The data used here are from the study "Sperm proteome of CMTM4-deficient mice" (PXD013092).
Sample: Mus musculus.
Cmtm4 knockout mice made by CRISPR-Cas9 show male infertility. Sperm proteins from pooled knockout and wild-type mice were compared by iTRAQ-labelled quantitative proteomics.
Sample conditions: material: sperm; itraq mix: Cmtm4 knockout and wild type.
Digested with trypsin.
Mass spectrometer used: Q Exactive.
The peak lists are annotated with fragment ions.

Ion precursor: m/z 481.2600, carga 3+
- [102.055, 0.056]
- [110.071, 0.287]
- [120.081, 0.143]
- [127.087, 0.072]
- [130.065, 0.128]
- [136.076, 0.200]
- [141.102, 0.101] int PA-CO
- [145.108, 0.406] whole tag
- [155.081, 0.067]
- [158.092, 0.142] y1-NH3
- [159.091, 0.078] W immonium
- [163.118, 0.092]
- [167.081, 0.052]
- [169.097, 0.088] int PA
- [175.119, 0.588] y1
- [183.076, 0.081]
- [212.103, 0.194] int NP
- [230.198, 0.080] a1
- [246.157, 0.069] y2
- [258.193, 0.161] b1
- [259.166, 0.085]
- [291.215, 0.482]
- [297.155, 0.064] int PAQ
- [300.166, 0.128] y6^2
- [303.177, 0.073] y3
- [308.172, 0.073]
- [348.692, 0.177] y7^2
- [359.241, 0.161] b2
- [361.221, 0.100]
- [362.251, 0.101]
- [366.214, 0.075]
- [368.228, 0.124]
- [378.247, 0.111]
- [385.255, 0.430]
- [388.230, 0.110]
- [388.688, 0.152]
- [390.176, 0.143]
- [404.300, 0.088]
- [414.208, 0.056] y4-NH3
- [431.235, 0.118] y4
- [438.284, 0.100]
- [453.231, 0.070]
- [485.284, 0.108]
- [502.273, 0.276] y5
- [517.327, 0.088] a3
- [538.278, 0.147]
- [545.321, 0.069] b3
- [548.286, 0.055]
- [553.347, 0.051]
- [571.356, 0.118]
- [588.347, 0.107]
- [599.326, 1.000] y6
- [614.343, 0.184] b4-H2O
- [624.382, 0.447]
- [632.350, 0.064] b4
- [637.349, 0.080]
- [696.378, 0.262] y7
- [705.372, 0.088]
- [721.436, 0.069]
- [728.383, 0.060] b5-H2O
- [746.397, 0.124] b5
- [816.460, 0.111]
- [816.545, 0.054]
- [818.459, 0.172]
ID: [+144.1021]-ITWSNPPAQGAR (prob. 99%)
Elemental formula: C61[13C]3H100N19[15N]O18
Monoisotopic mass: 1440.7595 Da
Matched intensity: 49%
Bonds covered: 11 of 11
Protein: Aspartate aminotransferase, cytoplasmic (Got1, P05201)
Location: 294-305
Organism: Mus musculus
Neutral mass: 1440.758 Da
Order not shown by the fragments: none